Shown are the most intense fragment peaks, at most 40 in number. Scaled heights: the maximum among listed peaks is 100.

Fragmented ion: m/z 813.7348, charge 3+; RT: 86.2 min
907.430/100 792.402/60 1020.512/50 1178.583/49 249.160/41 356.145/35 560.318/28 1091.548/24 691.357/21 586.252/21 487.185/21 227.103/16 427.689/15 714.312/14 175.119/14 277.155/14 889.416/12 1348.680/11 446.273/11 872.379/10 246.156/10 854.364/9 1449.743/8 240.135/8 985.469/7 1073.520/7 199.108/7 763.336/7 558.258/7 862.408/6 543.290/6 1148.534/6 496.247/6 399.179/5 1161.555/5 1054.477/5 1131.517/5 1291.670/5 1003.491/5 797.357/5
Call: IYPEEMVQTGISAIDTMNSIAR (prob. 0.99)
Mods: none; Molecular formula: C104H171N27O36S2; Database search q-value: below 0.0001; Protein: Vacuolar proton pump subunit B (DPMN_165853, A0A9D4EXM6); Position in protein: 156-177; Organism: Dreissena polymorpha; Neutral mass: 2438.183 Da
Assignments: 907.430 (y8+) | 792.402 (y7+) | 1020.512 (y9+) | 1178.583 (y11+) | 249.160 (a2+) | 356.145 (internal PEE) | 560.318 (y5+) | 1091.548 (y10+) | 691.357 (y6+) | 586.252 (internal PEEMV) | 487.185 (internal PEEM) | 227.103 (internal PE) | 714.312 (internal PEEMVQ) | 175.119 (y1+) | 277.155 (b2+) | 889.416 (y8-H2O+) | 1348.680 (y13+) | 446.273 (y4+) | 246.156 (y2+) | 1449.743 (y14+) | 199.108 (internal PE-CO) | 763.336 (b6+) | 862.408 (b7+) | 543.290 (y5-NH3+) | 1148.534 (b10+) | 1161.555 (y11-NH3+) | 1131.517 (b10-NH3+) | 1291.670 (y12+) | 1003.491 (y9-NH3+)

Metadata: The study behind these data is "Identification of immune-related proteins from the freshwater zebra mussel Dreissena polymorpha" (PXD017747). The sample originates from Dreissena polymorpha. Peptides were generated by digestion with trypsin. MS/MS acquired on Q Exactive HF.